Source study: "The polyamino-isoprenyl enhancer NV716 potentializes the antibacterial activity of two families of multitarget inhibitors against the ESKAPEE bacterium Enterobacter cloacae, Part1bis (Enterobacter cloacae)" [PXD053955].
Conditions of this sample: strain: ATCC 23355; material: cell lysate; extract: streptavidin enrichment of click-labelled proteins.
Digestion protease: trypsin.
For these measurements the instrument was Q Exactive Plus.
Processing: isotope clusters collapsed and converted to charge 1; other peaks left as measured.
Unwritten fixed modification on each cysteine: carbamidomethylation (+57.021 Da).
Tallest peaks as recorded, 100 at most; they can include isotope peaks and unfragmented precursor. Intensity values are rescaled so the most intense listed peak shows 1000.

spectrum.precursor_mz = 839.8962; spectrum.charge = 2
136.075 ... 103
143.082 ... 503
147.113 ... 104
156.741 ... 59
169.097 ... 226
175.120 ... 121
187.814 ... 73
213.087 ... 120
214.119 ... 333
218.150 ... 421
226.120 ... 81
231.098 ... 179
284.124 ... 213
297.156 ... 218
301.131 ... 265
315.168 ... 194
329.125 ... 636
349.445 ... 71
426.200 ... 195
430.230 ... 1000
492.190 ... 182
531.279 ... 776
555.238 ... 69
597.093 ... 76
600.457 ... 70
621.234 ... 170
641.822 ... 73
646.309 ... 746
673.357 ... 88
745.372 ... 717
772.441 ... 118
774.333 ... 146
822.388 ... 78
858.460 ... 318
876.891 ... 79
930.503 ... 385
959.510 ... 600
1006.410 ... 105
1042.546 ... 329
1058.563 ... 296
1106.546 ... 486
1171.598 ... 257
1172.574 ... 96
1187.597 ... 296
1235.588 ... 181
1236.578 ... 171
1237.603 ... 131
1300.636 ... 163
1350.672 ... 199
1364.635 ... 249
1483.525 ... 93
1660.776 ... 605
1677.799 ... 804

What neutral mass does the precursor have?
The neutral mass is 1677.778 Da, from (m/z − 1.00728) × 2.

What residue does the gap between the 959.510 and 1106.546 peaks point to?
The spacing of 147.036 matches methionine (M) with oxidation, whose residue mass is 147.035.

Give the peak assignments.
143.082 is b2; 147.113 is y1; 213.087 is internal-PD; 214.119 is b3; 218.150 is y2; 231.098 is internal-TE; 284.124 is internal-PDA; 297.156 is b4-18; 315.168 is b4; 426.200 is b5-18; 430.230 is y4; 531.279 is y5; 555.238 is b6-18; 646.309 is y6; 745.372 is y7; 858.460 is y8; 959.510 is y9; 1042.546 is y10-64; 1106.546 is y10; 1235.588 is y11; 1300.636 is y12-64; 1364.635 is y12

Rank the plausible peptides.
1. AAATEEM(+15.99)TLVDTPDAK	0.99

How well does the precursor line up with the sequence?
Referenced to the computed m/z of 839.8956, the error is +0.7 ppm.